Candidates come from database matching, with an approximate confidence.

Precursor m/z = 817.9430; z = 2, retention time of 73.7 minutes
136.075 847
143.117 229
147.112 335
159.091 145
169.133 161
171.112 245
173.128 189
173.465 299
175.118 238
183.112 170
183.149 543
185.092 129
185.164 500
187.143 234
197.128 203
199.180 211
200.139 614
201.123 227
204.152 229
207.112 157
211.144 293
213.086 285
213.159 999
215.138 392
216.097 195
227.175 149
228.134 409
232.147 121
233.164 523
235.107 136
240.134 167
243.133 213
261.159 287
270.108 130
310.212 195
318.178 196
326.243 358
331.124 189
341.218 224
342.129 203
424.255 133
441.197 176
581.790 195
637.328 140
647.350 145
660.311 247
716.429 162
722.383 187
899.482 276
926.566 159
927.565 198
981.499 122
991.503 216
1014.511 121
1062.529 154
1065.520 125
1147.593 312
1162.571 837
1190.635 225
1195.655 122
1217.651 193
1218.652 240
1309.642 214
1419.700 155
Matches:
  VLIFPDLDAGNIGYK | high
Modifications: none
Chemical formula: C77H119N17O22
Calculated monoisotopic mass: 1633.8716 Da
Precursor mass error: -0.1 ppm
Backbone bonds with an ion: 6 of 14
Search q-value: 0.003
Specificity: one end was not made by the enzyme
Marked peaks: 136.075 imm. Y; 147.112 y1; 185.164 a2; 213.159 b2; 326.243 b3; 441.197 internal PDLD; 581.790 y11^2; 722.383 y7; 1065.520 y10; 1162.571 y11; 1309.642 y12

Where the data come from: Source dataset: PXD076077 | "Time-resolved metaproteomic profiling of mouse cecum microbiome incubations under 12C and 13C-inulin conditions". The digesting enzyme was trypsin. The measurements used Orbitrap Fusion as the mass spectrometer and HCD for fragmentation.